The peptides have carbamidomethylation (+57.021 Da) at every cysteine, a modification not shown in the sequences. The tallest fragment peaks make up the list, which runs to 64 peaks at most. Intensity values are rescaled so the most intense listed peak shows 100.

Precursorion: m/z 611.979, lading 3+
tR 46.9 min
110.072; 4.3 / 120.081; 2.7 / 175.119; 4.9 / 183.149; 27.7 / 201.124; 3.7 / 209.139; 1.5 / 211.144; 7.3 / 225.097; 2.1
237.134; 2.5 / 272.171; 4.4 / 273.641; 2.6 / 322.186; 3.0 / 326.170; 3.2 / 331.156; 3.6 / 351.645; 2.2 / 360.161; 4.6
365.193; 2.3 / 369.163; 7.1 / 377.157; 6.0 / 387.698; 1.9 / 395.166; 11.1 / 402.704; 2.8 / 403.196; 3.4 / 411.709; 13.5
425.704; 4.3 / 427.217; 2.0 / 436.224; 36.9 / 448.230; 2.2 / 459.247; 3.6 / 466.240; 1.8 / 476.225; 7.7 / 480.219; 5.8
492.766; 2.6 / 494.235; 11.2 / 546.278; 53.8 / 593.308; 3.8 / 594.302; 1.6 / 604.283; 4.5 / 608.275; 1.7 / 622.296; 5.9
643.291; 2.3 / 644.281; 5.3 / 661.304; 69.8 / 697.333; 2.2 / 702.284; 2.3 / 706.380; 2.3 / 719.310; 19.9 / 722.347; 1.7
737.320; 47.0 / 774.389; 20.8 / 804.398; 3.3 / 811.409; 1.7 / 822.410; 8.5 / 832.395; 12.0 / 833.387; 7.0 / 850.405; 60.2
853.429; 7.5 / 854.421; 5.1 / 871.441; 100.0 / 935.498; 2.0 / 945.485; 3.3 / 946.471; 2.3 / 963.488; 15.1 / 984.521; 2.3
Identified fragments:
- 110.072: H immonium
- 120.081: F immonium
- 175.119: y1
- 183.149: int. IP-CO
- 209.139: int. HV-CO
- 211.144: int. IP
- 225.097: int. SH
- 237.134: int. HV
- 273.641: y4++
- 322.186: y2
- 326.170: int. PIN(+0.98)
- 331.156: y5++
- 360.161: b6-H2O++
- 365.193: int. QHV
- 369.163: b6++
- 377.157: b3-H2O
- 387.698: y6++
- 395.166: b3
- 425.704: b7++
- 427.217: y7-H2O++
- 436.224: y7++
- 459.247: y3
- 466.240: a4
- 476.225: b4-H2O
- 480.219: int. HVQD
- 492.766: y8++
- 494.235: b4
- 546.278: y4
- 594.302: a5
- 604.283: b5-H2O
- 622.296: b5
- 643.291: y5-H2O
- 644.281: y5-NH3
- 661.304: y5
- 697.333: int. PIN(+0.98)SHF
- 719.310: b6-H2O
- 737.320: b6
- 774.389: y6
- 822.410: a7
- 832.395: b7-H2O
- 850.405: b7
- 853.429: y7-H2O
- 854.421: y7-NH3
- 871.441: y7
- 935.498: a8
- 945.485: b8-H2O
- 963.488: b8
- 984.521: y8
What it could be:
1. EQHVQDIIPIN(+0.98)SHFR (confidence 0.99)
Mods: deamidation on N11
Formula: C81H124N24O25
Share of listed intensity explained: 91%
From protein: Inositol polyphosphate 5-phosphatase OCRL (OCRL, Q01968)
Precursor neutral mass: 1832.915 Da
Order not fixed by the main ion series: E1-H3

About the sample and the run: The biological material was derived from Homo sapiens. The protein sample was treated with trypsin for digestion. Precursors were fragmented using HCD.